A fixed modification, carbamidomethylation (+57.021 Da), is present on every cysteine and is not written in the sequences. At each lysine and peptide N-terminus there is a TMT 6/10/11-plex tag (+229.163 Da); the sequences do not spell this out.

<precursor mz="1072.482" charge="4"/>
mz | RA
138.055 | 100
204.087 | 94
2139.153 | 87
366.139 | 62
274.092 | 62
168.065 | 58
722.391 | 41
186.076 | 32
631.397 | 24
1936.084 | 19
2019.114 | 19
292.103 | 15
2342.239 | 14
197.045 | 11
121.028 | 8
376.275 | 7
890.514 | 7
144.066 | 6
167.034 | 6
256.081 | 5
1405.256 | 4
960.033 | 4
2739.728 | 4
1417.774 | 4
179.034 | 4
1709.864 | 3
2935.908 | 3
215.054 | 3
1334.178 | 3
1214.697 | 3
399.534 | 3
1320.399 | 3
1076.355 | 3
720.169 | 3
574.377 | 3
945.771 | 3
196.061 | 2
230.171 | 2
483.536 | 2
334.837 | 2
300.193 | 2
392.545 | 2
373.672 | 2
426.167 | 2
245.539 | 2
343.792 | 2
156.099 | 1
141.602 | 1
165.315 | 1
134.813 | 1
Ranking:
  YTLDPNITSAGPTK, glycosylated (about 2351 Da of glycan, composition uncertain): 90%
Peak labels: {"138.055": "HexNAc fragment", "144.066": "HexNAc fragment", "168.065": "HexNAc-2H2O", "186.076": "HexNAc-H2O", "204.087": "HexNAc", "230.171": "cleaved tag", "366.139": "HexHexNAc", "376.275": "y1", "574.377": "y3", "631.397": "y4", "722.391": "b4", "890.514": "y7", "1214.697": "y10", "1936.084": "Y0", "2139.153": "Y1", "2342.239": "Y2"}

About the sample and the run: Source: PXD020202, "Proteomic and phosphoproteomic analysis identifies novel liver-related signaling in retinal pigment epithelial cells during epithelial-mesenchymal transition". In terms of species, the sample is from Homo sapiens. The sample: strain: hiPSC-derived retinal pigment epithelium (from IMR-90 fibroblast iPSCs); material: cells. Protein cleavage by trypsin. Instrument of acquisition: Q Exactive. Processing: isotope clusters collapsed and converted to charge 1; other peaks left as measured.